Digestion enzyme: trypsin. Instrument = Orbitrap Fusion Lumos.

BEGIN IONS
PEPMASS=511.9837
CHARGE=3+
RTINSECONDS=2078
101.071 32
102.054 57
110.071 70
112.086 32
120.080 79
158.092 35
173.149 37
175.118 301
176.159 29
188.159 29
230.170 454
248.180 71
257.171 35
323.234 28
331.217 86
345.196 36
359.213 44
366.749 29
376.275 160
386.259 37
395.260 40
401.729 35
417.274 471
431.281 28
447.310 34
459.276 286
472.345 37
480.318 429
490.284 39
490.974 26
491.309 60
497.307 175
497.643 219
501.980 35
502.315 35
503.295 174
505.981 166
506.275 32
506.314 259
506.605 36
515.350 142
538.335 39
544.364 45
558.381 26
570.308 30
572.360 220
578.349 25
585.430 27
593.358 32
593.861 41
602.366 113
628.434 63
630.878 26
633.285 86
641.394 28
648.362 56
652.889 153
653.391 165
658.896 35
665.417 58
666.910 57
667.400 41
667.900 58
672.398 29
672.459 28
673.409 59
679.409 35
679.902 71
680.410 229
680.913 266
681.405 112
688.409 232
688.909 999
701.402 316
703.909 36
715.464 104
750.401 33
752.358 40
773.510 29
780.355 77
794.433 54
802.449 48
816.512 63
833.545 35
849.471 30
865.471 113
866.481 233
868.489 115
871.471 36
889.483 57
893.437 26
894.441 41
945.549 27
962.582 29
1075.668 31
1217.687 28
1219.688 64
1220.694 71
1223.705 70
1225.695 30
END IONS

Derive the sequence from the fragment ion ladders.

The 3+ precursor ion, m/z 511.9837, has neutral mass 1532.929 Da.

y series, C-terminal residue first, counted from water plus a proton (19.018):
y1 175.118: +156.100 = R
y 833.545: +658.427 = a gap that this step does not resolve
y 962.582: +129.037 = E
y 1075.668: +113.086 = L/I
Delta (MH+ - last y): 458.27 = a gap consistent with Q + T, after taking off the terminal +229.16

The b-ion series, read from the N-terminus, with a start of 1.007 (one proton):
b1 331.217: +330.210 = T with the terminal +229.16
b2 459.276: +128.059 = Q
b3 572.360: +113.084 = L/I
b4 701.402: +129.042 = E
b5 802.449: +101.047 = T
b6 889.483: +87.034 = S
The whole peptide (MH+ - H2O) lies 626.44 above the last b ion, matching a gap that this step does not resolve

From b 889.483, y 175.118 and the neutral mass: 470.34 = a gap consistent with K(+229.16) + L/I

That gives [TMT6plex]-TQLETS[470.34 Da]R; these steps do not settle the rest. L is written for L/I.

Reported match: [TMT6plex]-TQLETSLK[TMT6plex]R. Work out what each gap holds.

The gap of 470.34 is LK[TMT6plex], calculated 470.342.
The peptide's calculated mass is 1532.929 Da.

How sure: 0.99
Matched peaks:
101.07 → Q immonium
102.05 → E immonium
112.09 → R-NH3 immonium
158.09 → y1-NH3
175.12 → y1
230.17 → intact tag
323.23 → y3(2+)
331.22 → b1
366.75 → y4(2+)
417.27 → y5(2+)
431.28 → a2
459.28 → b2
505.98 → precursor-H2O(3+)
506.31 → precursor-H2O(3+)+i
515.35 → y2-NH3
538.34 → y7(2+)
544.36 → a3
558.38 → int. SLK[TMT6plex]
572.36 → b3
593.36 → y8-H2O(2+)
593.86 → y8-H2O(2+)+i
602.37 → y8(2+)
628.43 → y3-NH3
673.41 → a4
680.41 → b8(2+)
680.91 → b8(2+)+i
701.40 → b4
715.46 → y4-NH3
802.45 → b5
816.51 → y5-NH3
833.55 → y5
871.47 → b6-H2O
889.48 → b6
945.55 → y6-NH3
962.58 → y6
1075.67 → y7